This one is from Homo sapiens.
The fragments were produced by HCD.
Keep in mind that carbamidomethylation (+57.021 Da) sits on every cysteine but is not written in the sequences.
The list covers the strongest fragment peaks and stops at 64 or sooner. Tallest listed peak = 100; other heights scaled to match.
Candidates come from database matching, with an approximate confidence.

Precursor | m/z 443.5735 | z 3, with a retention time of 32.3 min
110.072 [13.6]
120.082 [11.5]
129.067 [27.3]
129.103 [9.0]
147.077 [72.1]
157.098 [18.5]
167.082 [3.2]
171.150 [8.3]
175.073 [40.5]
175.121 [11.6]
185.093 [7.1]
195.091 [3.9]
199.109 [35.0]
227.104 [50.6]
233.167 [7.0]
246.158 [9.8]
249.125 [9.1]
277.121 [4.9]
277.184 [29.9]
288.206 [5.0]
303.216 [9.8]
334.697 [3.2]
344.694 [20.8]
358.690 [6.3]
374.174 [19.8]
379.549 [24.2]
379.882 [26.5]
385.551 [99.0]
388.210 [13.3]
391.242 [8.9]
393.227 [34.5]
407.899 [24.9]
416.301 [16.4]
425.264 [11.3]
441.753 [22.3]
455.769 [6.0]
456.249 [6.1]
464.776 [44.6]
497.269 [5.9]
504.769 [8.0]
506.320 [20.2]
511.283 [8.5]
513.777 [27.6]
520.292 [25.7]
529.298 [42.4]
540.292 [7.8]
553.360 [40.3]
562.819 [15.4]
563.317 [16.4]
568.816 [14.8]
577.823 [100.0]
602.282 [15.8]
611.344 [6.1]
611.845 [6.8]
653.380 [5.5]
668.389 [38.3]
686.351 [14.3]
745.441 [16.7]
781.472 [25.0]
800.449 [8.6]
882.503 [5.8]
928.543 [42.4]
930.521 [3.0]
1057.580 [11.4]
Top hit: SSPEFLDHIRK
Confidence: very high, 99%
Could also be: n/a
Calculated monoisotopic mass: 1327.6884 Da | Precursor error: +7.7 ppm | Backbone bonds with an ion: 8 of 10 | Protein: Neuroglobin (NGB, Q9NPG2) | Species: Homo sapiens | Observed mass: 1327.699 Da
Annotated peaks: {"110.072": "imm(H)", "120.082": "imm(F)", "129.103": "y1-H2O", "147.077": "a2", "157.098": "internal SP-CO", "167.082": "internal SP-H2O", "175.073": "b2", "185.093": "internal SP", "199.109": "internal PE-CO", "227.104": "internal PE", "249.125": "internal EF-CO", "277.121": "internal EF", "277.184": "y4++", "303.216": "y2", "334.697": "y5++", "374.174": "internal PEF", "385.551": "y9+++", "391.242": "y6++", "416.301": "y3", "455.769": "y7-H2O++", "464.776": "y7++", "520.292": "y8-H2O++", "529.298": "y8++", "553.360": "y4", "568.816": "y9-H2O++", "577.823": "y9++", "668.389": "y5", "781.472": "y6", "928.543": "y7", "1057.580": "y8"}